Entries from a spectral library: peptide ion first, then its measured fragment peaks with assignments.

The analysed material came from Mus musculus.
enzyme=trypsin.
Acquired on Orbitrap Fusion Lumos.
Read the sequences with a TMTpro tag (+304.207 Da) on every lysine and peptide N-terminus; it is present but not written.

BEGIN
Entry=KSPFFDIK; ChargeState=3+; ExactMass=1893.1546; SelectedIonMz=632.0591
m/e,Abundance,assignment
1734.030,1.000,
564.404,0.914,y2
1330.766,0.892,b6
451.320,0.861,y1
230.170,0.538,
1582.920,0.523,
412.778,0.490,b2^2+
867.015,0.459,
1573.884,0.455,
1070.625,0.443,y6
1579.902,0.398,
305.215,0.383,intact tag
534.838,0.345,b4^2+
1175.647,0.338,
1157.655,0.314,y7
1571.885,0.284,
722.426,0.252,b7^2+
826.498,0.246,y4
795.481,0.244,
233.180,0.205,
573.864,0.201,
404.282,0.200,
737.518,0.199,b1
149.219,0.197,
1509.881,0.189,
369.260,0.185,b1^2+
110.071,0.184,
149.231,0.177,
861.012,0.172,
1563.896,0.170,
1577.914,0.163,
1665.010,0.159,
608.373,0.157,b5^2+
388.288,0.157,
565.366,0.153,
498.884,0.149,
1528.238,0.146,
679.426,0.143,y3
915.494,0.141,
602.991,0.133,
329.776,0.130,
498.666,0.129,
322.241,0.126,
539.414,0.126,
384.171,0.125,
189.009,0.121,
766.551,0.120,
183.149,0.118,
225.298,0.115,
149.254,0.111,
162.592,0.104,
120.081,0.086,imm F
115.379,0.083,
114.079,0.070,
END
ID confidence: high

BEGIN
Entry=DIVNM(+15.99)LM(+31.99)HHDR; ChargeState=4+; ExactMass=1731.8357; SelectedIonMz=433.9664
m/e,Abundance,assignment
420.240,1.000,b1
1640.005,0.716,
110.071,0.501,imm H
342.703,0.474,
533.324,0.449,b2
1300.908,0.245,
175.118,0.202,y1
684.398,0.198,
564.262,0.188,y4
427.204,0.186,y3
727.292,0.186,y5
990.674,0.176,
1140.775,0.152,
418.298,0.149,
992.671,0.145,
988.667,0.133,
980.638,0.132,
305.214,0.131,intact tag
986.659,0.127,
290.145,0.127,y2
505.330,0.118,a2
406.261,0.111,
840.375,0.111,y6
230.170,0.092,
546.338,0.087,
978.636,0.086,
570.390,0.070,
451.319,0.068,
1020.428,0.067,
362.235,0.066,
328.706,0.065,
295.885,0.064,
656.404,0.061,
181.060,0.060,
984.659,0.057,
683.395,0.057,
462.210,0.044,
420.693,0.042,y6^2+
262.085,0.042,internal-NM(+15.99)
850.359,0.042,
713.471,0.036,
475.317,0.036,
390.303,0.035,
198.087,0.034,
519.345,0.034,
410.178,0.033,y3-NH3
737.279,0.033,
551.232,0.031,y8^2+
536.378,0.031,
170.092,0.029,
1018.666,0.029,
908.605,0.027,
1003.405,0.027,
419.237,0.026,
275.125,0.026,internal-HH
348.256,0.026,
385.248,0.026,
1037.455,0.026,y8-CH4SO
632.394,0.026,b3
253.092,0.026,internal-HD
248.193,0.026,
301.095,0.026,internal-M(+31.99)H
245.058,0.025,
388.288,0.024,
END
ID confidence: fairly high

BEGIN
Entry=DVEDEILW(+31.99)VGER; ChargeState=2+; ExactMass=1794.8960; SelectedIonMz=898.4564
m/e,Abundance,assignment
661.293,1.000,y5-NH3
1635.765,0.732,
1033.528,0.682,y8
1376.666,0.541,y11
892.421,0.425,b5
175.119,0.390,y1
420.241,0.368,b1
1634.765,0.316,
763.378,0.312,b4
1005.504,0.266,b6
904.487,0.220,y7
1148.555,0.199,y9
548.372,0.123,
230.170,0.121,
460.251,0.118,y4
1277.597,0.112,y10
344.157,0.111,y3-NH3
648.352,0.108,b3
1118.587,0.108,b7
1617.741,0.108,
361.183,0.096,y3
305.214,0.094,intact tag
519.309,0.088,b2
791.403,0.084,y6
1135.613,0.075,
1566.732,0.074,
233.180,0.073,
1336.655,0.067,b8
158.092,0.065,y1-NH3
451.319,0.063,
895.497,0.059,
332.160,0.057,internal-LW(+31.99)
678.320,0.057,y5
110.071,0.055,
174.055,0.054,
443.225,0.053,y4-NH3
323.225,0.053,
1658.933,0.052,
1563.733,0.049,
1491.696,0.049,
245.077,0.046,internal-ED
120.081,0.044,
1474.669,0.043,
864.424,0.043,a5
326.146,0.042,
1131.532,0.041,y9-NH3
273.123,0.040,
1015.518,0.040,y8-H2O
1777.884,0.040,
202.049,0.039,
1663.761,0.038,
326.182,0.038,
977.506,0.036,a6
445.244,0.035,internal-ILW(+31.99)
624.367,0.035,
374.119,0.034,internal-EDE
304.163,0.031,y2
503.258,0.030,
187.071,0.029,internal-GE
1042.566,0.029,
178.303,0.029,
1308.665,0.028,a8
112.087,0.027,imm R-NH3
491.313,0.027,a2
END
ID confidence: fairly high